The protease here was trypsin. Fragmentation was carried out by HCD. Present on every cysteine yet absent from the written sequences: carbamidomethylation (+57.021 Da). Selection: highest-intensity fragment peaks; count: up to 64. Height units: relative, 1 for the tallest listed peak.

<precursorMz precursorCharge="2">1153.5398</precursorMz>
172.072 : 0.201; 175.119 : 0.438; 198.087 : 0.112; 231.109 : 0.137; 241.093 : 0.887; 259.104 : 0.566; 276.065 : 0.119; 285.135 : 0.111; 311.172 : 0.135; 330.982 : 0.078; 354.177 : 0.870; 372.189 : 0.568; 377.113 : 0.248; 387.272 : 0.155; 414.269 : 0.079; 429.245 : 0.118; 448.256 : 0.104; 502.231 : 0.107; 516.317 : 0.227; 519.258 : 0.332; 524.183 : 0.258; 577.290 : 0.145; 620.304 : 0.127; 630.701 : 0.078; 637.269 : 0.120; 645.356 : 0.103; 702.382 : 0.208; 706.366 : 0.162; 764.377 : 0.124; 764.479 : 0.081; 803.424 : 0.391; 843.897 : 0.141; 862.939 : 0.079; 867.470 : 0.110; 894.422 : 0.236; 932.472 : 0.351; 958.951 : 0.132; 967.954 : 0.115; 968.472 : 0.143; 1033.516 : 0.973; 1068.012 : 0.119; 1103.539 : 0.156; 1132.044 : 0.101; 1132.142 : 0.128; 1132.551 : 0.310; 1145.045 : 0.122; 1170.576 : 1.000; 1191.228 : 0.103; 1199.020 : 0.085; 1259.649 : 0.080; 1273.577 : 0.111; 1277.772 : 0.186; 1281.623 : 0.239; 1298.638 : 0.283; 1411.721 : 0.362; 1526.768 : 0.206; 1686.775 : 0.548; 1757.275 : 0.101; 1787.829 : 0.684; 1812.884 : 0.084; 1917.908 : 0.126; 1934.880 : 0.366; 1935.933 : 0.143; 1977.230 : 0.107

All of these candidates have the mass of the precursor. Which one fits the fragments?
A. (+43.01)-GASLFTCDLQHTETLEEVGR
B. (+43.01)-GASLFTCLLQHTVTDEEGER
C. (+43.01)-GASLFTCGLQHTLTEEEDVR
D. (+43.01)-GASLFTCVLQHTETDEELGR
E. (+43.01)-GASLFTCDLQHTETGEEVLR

E. How many b and y ions does each candidate match? 24 for A, 15 for B, 15 for C, 15 for D and 27 for E.

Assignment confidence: 0.99
Marked peaks:
y10	1170.58
y9	1033.52
b3-18	241.09
b4-18	354.18
y15	1787.83
b4	372.19
b3	259.10
y14	1686.78
y1	175.12
y7	803.42
y16	1934.88
y12	1411.72
y8	932.47
b5	519.26
y11	1298.64
internal FTCD	524.18
internal TCD	377.11
y11-17	1281.62
y15^2	894.42
y4	516.32
y6	702.38
y13	1526.77
b2	172.07
y12^2	706.37
y19^2	1103.54
y3	387.27
y14^2	843.90
a3	231.11
y16-18^2	958.95
b6	620.30
parent-17^2	1145.05
internal CD	276.07
y18^2	1068.01
y16^2	967.95
b11	1273.58
y5	645.36